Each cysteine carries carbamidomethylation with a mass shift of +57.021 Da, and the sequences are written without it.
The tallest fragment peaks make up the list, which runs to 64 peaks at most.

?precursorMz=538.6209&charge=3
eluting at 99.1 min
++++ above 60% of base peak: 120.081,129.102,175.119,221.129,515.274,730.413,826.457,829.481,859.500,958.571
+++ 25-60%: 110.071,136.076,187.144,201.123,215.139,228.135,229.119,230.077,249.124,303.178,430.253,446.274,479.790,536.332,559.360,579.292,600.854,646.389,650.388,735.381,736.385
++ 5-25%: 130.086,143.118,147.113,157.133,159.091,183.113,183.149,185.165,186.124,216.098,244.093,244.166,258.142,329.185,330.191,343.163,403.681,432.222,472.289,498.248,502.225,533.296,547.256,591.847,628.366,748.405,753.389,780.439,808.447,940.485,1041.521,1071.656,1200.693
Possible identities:
* TNLAM[+15.9949]LQPTIPGWR	0.99
Mods: oxidation on M5
Chemical formula: C72H116N20O20S
Matched intensity: 17%
Cleavages seen: 7 of 13
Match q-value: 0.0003
Order not shown by the fragments: T1-N2, A4-M5, L6-Q7, P8-T9, P11-W13
Annotated peaks:
* 159.091 = Imm-W
* 175.119 = y(1)
* 216.098 = b(2)
* 258.142 = y(4)^2
* 329.185 = b(3)
* 498.248 = y(4)-NH3
* 515.274 = y(4)
* 547.256 = b(5)
* 628.366 = y(5)
* 808.447 = y(7)-H2O
* 826.457 = y(7)
Another precursor seems to contribute: GVINVNEEVEIVGIRPSTTK/4 at m/z 539.30, with y(1) 147.113, y(5) 533.296, y(8) 859.500, y(9) 958.571, y(10) 1071.656, y(11) 1200.693

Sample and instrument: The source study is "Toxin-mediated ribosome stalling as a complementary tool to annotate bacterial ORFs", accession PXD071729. The biological source of the sample is Mycobacterium tuberculosis H37Rv. Digestion was done with trypsin. Data were collected on Orbitrap Eclipse.